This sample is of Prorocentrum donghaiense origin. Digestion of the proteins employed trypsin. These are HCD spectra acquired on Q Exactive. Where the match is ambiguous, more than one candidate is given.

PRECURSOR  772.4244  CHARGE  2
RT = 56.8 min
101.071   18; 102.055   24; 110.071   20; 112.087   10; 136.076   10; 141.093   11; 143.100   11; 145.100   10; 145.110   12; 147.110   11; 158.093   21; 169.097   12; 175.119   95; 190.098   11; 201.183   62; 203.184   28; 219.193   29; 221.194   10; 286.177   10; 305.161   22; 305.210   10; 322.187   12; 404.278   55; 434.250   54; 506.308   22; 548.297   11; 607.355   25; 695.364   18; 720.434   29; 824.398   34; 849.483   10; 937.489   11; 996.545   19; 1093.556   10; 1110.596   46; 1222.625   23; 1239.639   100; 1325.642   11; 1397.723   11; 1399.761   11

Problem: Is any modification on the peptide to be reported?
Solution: Yes. What should be reported: an iTRAQ 8-plex tag on the N-terminus.

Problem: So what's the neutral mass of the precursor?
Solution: 1542.834 Da = 2 × (m/z − 1.00728).

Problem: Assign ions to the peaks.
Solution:
  175.119 y1
  322.187 y2
  506.308 y4
  607.355 y5
  720.434 y6
  849.483 y7
  996.545 y8
  1110.596 y9
  434.250 b1
  548.297 b2
  695.364 b3
  824.398 b4
  937.489 b5
  158.093 y1-NH3
  305.161 y2-NH3
  1093.556 y9-NH3
  286.177 int. ITA
  102.055 imm. E
  112.087 imm. R-NH3
  305.210 intact tag

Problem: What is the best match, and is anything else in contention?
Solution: (itraq8)-ENFEITALFR
Confidence: very strong

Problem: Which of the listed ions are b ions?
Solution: b1, b2, b3, b4 and b5.